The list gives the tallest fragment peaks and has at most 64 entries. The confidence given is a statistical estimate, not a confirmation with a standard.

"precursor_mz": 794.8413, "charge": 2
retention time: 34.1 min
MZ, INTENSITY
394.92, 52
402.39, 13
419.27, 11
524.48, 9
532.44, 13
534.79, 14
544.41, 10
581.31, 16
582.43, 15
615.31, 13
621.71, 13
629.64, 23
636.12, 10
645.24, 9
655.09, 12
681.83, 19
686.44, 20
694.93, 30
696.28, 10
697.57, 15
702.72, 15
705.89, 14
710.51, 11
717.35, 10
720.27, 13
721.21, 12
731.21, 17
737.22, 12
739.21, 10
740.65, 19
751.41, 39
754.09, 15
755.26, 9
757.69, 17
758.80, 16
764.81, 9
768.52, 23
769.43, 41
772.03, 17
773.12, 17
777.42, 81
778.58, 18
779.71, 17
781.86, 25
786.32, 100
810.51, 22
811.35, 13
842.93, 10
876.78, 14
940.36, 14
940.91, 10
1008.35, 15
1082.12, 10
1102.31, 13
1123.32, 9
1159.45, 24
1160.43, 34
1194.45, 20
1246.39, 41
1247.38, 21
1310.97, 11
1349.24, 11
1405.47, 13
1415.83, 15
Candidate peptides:
#1 SPGTSGYENDADGYR | 0.99
Formula: C65H93N19O28
Monoisotopic mass: 1587.6437 Da
Mass error: +15.3 ppm
Backbone bonds with an ion: 8 of 14
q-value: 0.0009
Order not fixed by the main ion series: P2-T4, Y7-E8, A11-D12, G13-R15
Fragment assignments: 394.92 y3; 581.31 y5; 696.28 y6; 751.41 y14²⁺; 810.51 y7; 811.35 y7 iso1; 1008.35 b10; 1102.31 y9; 1159.45 y10; 1194.45 b12; 1246.39 y11; 1247.38 y11 iso1

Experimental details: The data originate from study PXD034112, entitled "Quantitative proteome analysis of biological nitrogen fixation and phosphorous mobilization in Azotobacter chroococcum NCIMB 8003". Recorded for this sample: organism: Azotobacter chroococcum; strain: NCIMB 8003; material: cells. Protein cleavage by trypsin. Mass spectrometer Orbitrap Fusion, fragmentation CID. Fragment masses are of low resolution, good to about 0.5 m/z.